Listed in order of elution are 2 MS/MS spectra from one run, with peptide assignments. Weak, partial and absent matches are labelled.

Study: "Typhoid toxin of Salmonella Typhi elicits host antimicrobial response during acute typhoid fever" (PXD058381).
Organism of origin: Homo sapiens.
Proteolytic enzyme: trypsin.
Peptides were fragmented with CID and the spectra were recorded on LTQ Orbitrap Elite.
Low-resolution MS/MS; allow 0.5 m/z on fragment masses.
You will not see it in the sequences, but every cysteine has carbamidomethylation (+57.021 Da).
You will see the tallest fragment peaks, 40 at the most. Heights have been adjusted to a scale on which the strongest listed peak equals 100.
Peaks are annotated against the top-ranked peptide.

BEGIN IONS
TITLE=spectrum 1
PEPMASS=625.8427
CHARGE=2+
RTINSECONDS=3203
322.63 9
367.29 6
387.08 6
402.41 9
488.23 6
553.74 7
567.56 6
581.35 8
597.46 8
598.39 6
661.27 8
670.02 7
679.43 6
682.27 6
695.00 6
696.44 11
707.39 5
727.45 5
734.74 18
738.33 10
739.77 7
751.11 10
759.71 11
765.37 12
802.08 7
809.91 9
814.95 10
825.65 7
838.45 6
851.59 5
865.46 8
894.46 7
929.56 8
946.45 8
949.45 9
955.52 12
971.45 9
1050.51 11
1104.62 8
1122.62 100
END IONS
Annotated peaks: none
Candidates, best first: unassigned

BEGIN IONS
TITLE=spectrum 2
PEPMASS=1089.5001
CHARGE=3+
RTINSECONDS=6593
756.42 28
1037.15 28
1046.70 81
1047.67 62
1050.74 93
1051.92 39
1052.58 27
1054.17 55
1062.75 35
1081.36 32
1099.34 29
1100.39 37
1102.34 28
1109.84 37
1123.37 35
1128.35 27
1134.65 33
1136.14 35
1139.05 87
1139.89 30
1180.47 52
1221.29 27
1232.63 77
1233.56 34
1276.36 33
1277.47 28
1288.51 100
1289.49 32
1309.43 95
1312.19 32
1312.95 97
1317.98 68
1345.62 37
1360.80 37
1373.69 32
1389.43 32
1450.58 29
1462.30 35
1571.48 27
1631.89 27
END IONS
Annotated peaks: none
Candidates, best first: no peptide assigned